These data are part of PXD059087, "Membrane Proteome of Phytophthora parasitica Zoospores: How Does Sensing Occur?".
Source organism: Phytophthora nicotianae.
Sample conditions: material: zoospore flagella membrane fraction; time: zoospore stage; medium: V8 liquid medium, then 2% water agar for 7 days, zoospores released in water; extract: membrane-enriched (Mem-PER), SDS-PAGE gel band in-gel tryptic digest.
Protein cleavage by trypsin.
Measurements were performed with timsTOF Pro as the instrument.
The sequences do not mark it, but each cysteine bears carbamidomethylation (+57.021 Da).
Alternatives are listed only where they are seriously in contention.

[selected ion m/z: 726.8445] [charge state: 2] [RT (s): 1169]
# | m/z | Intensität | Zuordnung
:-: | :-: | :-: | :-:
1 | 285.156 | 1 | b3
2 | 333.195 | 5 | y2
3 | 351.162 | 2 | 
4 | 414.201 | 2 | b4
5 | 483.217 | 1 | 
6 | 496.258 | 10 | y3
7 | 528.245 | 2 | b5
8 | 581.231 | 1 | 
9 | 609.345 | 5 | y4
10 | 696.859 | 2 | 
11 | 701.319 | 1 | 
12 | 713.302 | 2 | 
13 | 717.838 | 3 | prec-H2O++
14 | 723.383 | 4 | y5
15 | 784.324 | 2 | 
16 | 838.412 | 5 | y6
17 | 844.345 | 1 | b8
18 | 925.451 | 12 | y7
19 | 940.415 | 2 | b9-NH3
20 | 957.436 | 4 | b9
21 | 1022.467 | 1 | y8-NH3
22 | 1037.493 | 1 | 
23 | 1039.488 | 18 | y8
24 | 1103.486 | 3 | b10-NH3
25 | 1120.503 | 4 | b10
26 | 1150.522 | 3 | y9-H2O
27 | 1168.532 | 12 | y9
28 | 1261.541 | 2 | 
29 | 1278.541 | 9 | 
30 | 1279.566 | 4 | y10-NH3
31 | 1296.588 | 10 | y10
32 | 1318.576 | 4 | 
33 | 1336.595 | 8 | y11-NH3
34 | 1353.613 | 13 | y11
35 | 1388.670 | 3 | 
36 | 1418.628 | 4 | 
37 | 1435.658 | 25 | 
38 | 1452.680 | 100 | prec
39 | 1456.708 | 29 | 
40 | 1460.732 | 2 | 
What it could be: {"VGQENSDNLYWK": "confident, 99%"}
Precursor mass error: +4.4 ppm | Cleavages seen: 10 of 11 | Observed mass: 1451.674 Da | Residues whose order the peaks leave open: W11-K12